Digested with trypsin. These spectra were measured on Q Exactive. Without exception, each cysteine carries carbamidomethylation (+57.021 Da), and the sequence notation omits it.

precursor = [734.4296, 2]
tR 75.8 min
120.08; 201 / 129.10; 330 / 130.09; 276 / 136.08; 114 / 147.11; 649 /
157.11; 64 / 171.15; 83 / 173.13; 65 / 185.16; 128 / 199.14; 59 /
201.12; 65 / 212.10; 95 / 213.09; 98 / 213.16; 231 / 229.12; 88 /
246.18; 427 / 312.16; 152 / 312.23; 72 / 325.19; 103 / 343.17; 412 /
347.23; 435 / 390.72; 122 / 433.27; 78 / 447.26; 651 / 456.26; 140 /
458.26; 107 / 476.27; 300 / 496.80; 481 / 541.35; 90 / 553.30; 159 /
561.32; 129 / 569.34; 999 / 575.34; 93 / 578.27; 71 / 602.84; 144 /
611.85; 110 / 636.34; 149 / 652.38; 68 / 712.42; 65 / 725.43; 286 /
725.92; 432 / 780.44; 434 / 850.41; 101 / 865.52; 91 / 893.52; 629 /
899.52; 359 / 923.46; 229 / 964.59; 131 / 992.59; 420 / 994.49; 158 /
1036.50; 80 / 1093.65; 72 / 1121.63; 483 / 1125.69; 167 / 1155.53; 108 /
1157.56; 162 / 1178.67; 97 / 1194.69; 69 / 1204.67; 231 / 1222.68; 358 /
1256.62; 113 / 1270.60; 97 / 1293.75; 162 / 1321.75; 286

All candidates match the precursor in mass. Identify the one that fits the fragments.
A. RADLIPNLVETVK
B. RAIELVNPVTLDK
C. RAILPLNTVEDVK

Selected: A, RADLIPNLVETVK. Matched b and y ions: 21 for A, 9 for B and 5 for C.

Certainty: almost certain
Matched peaks: 569.34 [b5] | 447.26 [b8^2] | 147.11 [y1] | 893.52 [b8] | 1121.63 [b10] | 496.80 [b9^2] | 347.23 [y3] | 780.44 [b7] | 725.92 [p-NH3^2] | 246.18 [y2] | 992.59 [b9] | 343.17 [b3] | 899.52 [y8] | 1222.68 [b11] | 129.10 [y1-H2O] | 476.27 [y4] | 725.43 [p-H2O^2] | 1321.75 [b12] | 130.09 [y1-NH3] | 213.16 [internal LV] | 1204.67 [b11-H2O] | 1125.69 [y10] | 1293.75 [a12] | 553.30 [internal PNLVE] | 602.84 [b11-H2O^2] | 456.26 [b4] | 964.59 [a9] | 561.32 [b10^2] | 185.16 [internal LV-CO] | 390.72 [b7^2] | 611.85 [b11^2] | 458.26 [y4-H2O] | 325.19 [b6-NH3^2] | 212.10 [internal PN] | 575.34 [y5] | 541.35 [a5] | 229.12 [internal DL] | 1194.69 [a11] | 652.38 [b12-H2O^2] | 173.13 [internal TV-CO] | 201.12 [internal TV]